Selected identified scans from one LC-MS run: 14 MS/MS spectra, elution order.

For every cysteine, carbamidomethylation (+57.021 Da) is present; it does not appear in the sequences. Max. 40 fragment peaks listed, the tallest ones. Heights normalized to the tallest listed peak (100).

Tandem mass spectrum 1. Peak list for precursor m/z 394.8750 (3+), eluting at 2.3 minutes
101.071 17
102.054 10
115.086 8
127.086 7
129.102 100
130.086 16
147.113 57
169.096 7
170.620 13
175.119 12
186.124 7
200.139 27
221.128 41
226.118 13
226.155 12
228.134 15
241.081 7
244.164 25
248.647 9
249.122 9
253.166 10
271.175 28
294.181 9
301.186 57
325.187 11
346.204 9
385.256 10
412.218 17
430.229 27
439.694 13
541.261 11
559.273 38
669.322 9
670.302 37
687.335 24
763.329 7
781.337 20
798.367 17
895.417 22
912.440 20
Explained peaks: 147.11: y1 +K | 244.16: y2 +P | 301.19: y3 +G | 430.23: y4 +E | 559.27: y5 +E | 687.34: y6 +Q | 912.44: y8 +PQ | 200.14: b2 +AK | 271.18: b3 +A | 248.65: b5++ +PQ | 129.10: y1-H2O | 130.09: y1-NH3 | 226.16: y2-H2O | 412.22: y4-H2O | 541.26: y5-H2O | 669.32: y6-H2O | 670.30: y6-NH3 | 798.37: y7-NH3 | 895.42: y8-NH3 | 253.17: b3-H2O | 127.09: b3-H2O++ | 169.10: internal AP | 226.12: internal PQ | 101.07: immonium Q | 102.05: immonium E
Call: AKAPQQEEGPK
Probability correct: 99%
Also possible: nothing close
Cleavages seen: 8 of 10; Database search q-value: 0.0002

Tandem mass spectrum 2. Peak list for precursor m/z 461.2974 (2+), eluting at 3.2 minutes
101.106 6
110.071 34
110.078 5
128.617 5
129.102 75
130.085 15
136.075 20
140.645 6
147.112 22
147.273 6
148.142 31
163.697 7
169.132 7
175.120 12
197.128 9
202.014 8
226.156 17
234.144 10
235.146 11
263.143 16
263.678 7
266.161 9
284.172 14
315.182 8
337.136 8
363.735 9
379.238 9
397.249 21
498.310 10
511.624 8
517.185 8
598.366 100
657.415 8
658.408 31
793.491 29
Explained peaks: 147.11: y1 +K | 284.17: y2 +H | 397.25: y3 +I | 498.31: y4 +T | 793.49: y7 +PVV | 226.16: b2 +KP | 129.10: y1-H2O | 130.09: y1-NH3 | 266.16: y2-H2O | 379.24: b7-H2O++ | 101.11: a1 | 110.07: immonium H
Call: KPVVTIHK
Probability correct: 99%
Also possible: nothing close
Cleavages seen: 6 of 7; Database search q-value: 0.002

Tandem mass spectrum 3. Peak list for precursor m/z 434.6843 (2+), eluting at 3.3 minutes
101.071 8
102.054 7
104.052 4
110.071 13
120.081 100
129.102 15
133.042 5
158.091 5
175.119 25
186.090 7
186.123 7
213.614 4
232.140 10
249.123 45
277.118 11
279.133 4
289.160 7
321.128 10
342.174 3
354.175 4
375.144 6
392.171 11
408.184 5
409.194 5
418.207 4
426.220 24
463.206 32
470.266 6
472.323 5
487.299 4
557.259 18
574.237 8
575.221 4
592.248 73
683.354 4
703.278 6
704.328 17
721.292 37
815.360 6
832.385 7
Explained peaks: 175.12: y1 +R | 232.14: y2 +G | 392.17: y3 +C | 463.21: y4 +A | 592.25: y5 +E | 721.29: y6 +E | 277.12: b2 +FE | 158.09: y1-NH3 | 375.14: y3-NH3 | 574.24: y5-H2O | 575.22: y5-NH3 | 703.28: y6-H2O | 249.12: a2 | 102.05: immonium E | 120.08: immonium F | 133.04: immonium C(cam)
Call: FEEACGR
Probability correct: 99%
Also possible: nothing close
Cleavages seen: 6 of 6; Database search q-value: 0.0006

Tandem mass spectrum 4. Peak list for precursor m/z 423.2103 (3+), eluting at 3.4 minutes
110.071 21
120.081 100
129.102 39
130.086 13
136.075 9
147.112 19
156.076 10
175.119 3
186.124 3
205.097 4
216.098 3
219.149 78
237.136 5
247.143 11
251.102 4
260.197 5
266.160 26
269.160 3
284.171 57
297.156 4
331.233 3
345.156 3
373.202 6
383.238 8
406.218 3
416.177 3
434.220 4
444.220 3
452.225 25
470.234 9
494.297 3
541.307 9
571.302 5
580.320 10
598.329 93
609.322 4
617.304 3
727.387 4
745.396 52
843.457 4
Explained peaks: 147.11: y1 +K | 260.20: y2 +L | 331.23: y3 +A | 494.30: y4 +Y | 609.32: y5 +D | 416.18: b4 | 129.10: y1-H2O | 130.09: y1-NH3 | 136.08: immonium Y
Call: DGKDDKDYALK
Probability correct: 90%
Also possible: nothing close
Cleavages seen: 6 of 10; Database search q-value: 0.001

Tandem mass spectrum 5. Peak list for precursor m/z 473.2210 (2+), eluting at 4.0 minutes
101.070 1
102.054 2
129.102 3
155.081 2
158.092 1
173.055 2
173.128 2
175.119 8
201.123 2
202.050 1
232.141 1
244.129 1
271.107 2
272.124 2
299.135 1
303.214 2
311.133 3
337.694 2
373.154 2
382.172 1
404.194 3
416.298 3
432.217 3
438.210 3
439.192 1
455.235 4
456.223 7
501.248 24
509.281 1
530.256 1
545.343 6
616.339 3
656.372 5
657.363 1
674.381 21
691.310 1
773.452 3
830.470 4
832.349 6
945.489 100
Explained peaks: 404.19: y3 +PCK | 501.25: y4 +P | 832.35: y7 +SED | 201.12: b2 +IS | 129.10: y1-H2O | 173.13: a2 | 102.05: immonium E
Call: ISEDPPCK
Probability correct: 95%
Also possible: nothing close
Cleavages seen: 4 of 7; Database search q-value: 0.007

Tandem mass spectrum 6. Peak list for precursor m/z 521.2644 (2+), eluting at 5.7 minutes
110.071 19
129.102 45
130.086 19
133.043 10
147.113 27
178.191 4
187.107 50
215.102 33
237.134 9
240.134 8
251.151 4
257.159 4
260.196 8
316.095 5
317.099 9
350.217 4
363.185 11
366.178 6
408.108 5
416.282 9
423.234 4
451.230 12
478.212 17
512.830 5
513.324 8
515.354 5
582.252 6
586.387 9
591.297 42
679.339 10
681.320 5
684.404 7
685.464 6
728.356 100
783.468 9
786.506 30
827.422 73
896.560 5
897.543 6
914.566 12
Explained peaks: 147.11: y1 +K | 363.19: y3 +SE | 478.21: y4 +D | 591.30: y5 +L | 728.36: y6 +H | 827.42: y7 +V | 215.10: b2 +DV | 451.23: b4 +VH | 679.34: b6 +LD | 129.10: y1-H2O | 130.09: y1-NH3 | 187.11: a2 | 423.23: a4 | 237.13: internal VH | 251.15: internal HL | 350.22: internal VHL | 366.18: internal HLD | 110.07: immonium H
Call: DVVHLDSEK
Probability correct: 99%
Also possible: nothing close
Cleavages seen: 6 of 8; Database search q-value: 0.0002

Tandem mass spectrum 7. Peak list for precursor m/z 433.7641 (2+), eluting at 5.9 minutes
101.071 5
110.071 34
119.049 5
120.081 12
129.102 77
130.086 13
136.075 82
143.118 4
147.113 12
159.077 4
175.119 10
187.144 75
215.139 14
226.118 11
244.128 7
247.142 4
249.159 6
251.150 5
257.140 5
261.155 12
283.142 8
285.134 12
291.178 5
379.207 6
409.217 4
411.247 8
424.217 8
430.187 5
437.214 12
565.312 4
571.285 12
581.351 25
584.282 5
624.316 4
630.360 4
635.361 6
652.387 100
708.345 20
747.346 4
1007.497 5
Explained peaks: 175.12: y1 +R | 411.25: y3 +HV | 581.35: y5 +GL | 291.18: y5++ | 652.39: y6 +A | 215.14: b2 +TL | 635.36: y6-NH3 | 187.14: a2 | 251.15: internal LH | 379.21: internal AGLH | 110.07: immonium H
Call: TLAGLHVR
Probability correct: 90%
Also possible: nothing close
Cleavages seen: 4 of 7; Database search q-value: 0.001

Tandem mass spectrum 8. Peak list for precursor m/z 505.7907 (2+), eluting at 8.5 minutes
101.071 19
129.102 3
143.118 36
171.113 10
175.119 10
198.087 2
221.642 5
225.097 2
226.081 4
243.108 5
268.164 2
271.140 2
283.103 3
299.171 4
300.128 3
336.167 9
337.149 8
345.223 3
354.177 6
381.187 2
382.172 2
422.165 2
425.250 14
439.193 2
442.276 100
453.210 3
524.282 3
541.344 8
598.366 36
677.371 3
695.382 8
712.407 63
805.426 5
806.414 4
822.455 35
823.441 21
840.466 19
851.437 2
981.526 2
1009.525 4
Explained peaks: 175.12: y1 +R | 345.22: y3 +GL | 442.28: y4 +P | 541.34: y5 +V | 598.37: y6 +G | 712.41: y7 +N | 840.47: y8 +Q | 171.11: b2 +GL | 299.17: b3 +Q | 425.25: y4-NH3 | 695.38: y7-NH3 | 823.44: y8-NH3 | 453.21: b5-NH3 | 143.12: a2 | 243.11: internal QN | 268.16: internal PGL | 271.14: internal NGV | 300.13: internal QNG | 101.07: immonium Q
Call: GLQNGVPGLR
Probability correct: 99%
Also possible: nothing close
Cleavages seen: 7 of 9; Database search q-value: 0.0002

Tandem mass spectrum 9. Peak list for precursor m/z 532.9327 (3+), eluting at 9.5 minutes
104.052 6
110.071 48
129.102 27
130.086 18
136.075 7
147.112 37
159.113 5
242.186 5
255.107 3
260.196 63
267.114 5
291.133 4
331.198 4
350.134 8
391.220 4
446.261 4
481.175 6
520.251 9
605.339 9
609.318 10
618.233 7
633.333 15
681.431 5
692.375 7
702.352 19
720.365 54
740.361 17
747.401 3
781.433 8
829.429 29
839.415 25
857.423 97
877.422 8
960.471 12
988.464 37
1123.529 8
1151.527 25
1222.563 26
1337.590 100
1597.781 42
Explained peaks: 147.11: y1 +K | 260.20: y2 +I | 446.26: y4 +AD | 609.32: y5 +Y | 740.36: y6 +M | 877.42: y7 +H | 520.25: b4 | 633.33: b5 +I | 720.37: b6 +S | 857.42: b7 +H | 988.46: b8 +M | 1151.53: b9 +Y | 1222.56: b10 +A | 1337.59: b11 +D | 129.10: y1-H2O | 130.09: y1-NH3 | 242.19: y2-H2O | 255.11: b2-NH3 | 702.35: b6-H2O | 839.42: b7-H2O | 605.34: a5 | 692.38: a6 | 829.43: a7 | 960.47: a8 | 1123.53: a9 | 350.13: internal YAD | 481.18: internal MYAD | 104.05: immonium M | 110.07: immonium H | 136.08: immonium Y
Call: DRFTISHMYADIK
Probability correct: 99%
Also possible: nothing close
Cleavages seen: 9 of 12; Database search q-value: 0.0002

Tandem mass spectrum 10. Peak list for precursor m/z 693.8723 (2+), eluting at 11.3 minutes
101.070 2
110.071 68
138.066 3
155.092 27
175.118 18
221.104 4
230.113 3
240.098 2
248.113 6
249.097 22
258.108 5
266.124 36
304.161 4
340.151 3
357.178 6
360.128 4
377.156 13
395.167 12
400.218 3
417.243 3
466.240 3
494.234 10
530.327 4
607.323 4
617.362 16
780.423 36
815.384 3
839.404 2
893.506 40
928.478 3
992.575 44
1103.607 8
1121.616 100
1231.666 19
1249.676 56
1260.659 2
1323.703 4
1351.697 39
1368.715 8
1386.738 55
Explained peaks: 175.12: y1 +R | 304.16: y2 +E | 417.24: y3 +L | 530.33: y4 +L | 617.36: y5 +S | 780.42: y6 +Y | 893.51: y7 +L | 992.58: y8 +V | 1121.62: y9 +E | 1249.68: y10 +Q | 266.12: b2 +HQ | 395.17: b3 +E | 494.23: b4 +V | 607.32: b5 +L | 400.22: y3-NH3 | 1103.61: y9-H2O | 1231.67: y10-H2O | 248.11: b2-H2O | 249.10: b2-NH3 | 377.16: b3-H2O | 839.40: b7-H2O | 466.24: a4 | 1386.74: parent | 230.11: internal QE-CO | 240.10: internal QE-H2O | 258.11: internal QE | 357.18: internal QEV | 101.07: immonium Q | 110.07: immonium H
Call: HQEVLYSLLER
Probability correct: 99%
Also possible: nothing close
Cleavages seen: 10 of 10; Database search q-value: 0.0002

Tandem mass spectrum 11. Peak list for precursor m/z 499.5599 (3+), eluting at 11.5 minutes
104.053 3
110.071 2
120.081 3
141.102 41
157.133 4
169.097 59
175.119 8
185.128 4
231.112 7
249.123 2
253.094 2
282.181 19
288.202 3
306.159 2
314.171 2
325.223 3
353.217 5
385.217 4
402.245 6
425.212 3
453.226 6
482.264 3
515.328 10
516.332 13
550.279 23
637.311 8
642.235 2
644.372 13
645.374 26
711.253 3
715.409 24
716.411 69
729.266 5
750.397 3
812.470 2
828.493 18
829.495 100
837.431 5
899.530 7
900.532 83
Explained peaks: 175.12: y1 +R | 306.16: y2 +M | 453.23: y3 +F | 550.28: y4 +P | 637.31: y5 +S | 750.40: y6 +I | 837.43: y7 +S | 642.24: b5-H2O | 729.27: b6-H2O | 249.12: a2 | 104.05: immonium M | 110.07: immonium H | 120.08: immonium F
Call: EFMDHSISPFMR
Probability correct: 90%
Also possible: nothing close
Cleavages seen: 7 of 11; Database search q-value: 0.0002

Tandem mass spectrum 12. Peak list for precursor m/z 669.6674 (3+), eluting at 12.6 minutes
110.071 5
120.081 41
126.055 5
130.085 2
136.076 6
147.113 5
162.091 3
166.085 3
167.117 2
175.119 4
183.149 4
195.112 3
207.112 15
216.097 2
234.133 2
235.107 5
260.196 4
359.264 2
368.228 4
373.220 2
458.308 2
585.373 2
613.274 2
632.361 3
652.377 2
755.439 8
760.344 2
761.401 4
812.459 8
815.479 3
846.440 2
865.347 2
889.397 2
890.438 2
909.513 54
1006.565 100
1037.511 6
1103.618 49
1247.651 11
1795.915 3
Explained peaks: 147.11: y1 +K | 260.20: y2 +I | 359.26: y3 +V | 632.36: y6 +ASD | 761.40: y7 +E | 890.44: y8 +E | 1037.51: y9 +F | 1247.65: y11 +PI | 235.11: b2 +FS | 760.34: b6 | 130.09: y1-NH3 | 1795.92: y16-CH4SO | 207.11: a2 | 110.07: immonium H | 120.08: immonium F
Call: FSQM[+15.9949]LHPIFEEASDVIK
Probability correct: 99%
Also possible: nothing close
Cleavages seen: 9 of 16; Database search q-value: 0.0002

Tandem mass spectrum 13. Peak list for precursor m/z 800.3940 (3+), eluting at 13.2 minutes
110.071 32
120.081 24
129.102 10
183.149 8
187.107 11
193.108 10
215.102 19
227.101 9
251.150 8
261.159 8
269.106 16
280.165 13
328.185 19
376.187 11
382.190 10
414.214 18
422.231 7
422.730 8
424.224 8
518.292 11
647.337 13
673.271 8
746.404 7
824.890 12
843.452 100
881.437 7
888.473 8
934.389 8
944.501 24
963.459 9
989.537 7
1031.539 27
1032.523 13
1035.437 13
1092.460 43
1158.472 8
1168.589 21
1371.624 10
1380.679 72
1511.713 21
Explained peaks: 518.29: y4 | 647.34: y5 +E | 746.40: y6 +V | 843.45: y7 +P | 422.23: y7++ | 944.50: y8 +T | 1031.54: y9 +S | 1168.59: y10 +H | 1380.68: y12 +PD | 1511.71: y13 +M | 824.89: y14++ +H | 881.44: y15++ +L | 215.10: b2 +VD | 328.19: b3 +L | 888.47: b7 | 187.11: a2 | 251.15: internal LH | 261.16: internal LF | 269.11: internal HM | 376.19: internal DLF | 382.19: internal LHM | 414.21: internal YLH | 424.22: internal LFY | 110.07: immonium H | 120.08: immonium F
Call: VDLFYLHMPDHSTPVEETLR
Probability correct: 99%
Also possible: nothing close
Cleavages seen: 13 of 19; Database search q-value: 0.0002

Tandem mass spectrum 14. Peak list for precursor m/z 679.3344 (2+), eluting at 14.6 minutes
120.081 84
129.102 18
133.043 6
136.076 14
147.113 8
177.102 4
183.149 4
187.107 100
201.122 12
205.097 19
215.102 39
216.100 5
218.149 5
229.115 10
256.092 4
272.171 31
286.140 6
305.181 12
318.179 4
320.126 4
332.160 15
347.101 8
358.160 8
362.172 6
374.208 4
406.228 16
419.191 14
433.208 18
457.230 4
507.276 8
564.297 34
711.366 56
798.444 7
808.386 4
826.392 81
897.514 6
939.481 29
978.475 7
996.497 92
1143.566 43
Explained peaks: 147.11: y1 +K | 218.15: y2 +A | 305.18: y3 +S | 406.23: y4 +T | 507.28: y5 +T | 564.30: y6 +G | 711.37: y7 +F | 826.39: y8 +D | 939.48: y9 +L | 996.50: y10 +G | 1143.57: y11 +F | 215.10: b2 +DV | 362.17: b3 +F | 419.19: b4 +G | 129.10: y1-H2O | 201.12: y2-NH3 | 808.39: y8-H2O | 187.11: a2 | 177.10: internal FG-CO | 205.10: internal FG | 229.12: internal LD | 286.14: internal GLD | 318.18: internal FGL | 320.13: internal DFG | 433.21: internal FGLD | 120.08: immonium F
Call: DVFGLDFGTTSAK
Probability correct: 99%
Also possible: nothing close
Cleavages seen: 11 of 12; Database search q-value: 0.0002

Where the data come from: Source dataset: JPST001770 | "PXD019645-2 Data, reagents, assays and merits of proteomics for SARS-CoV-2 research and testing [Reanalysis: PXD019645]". The peptides result from digestion with trypsin. The instrument was Orbitrap Fusion Lumos.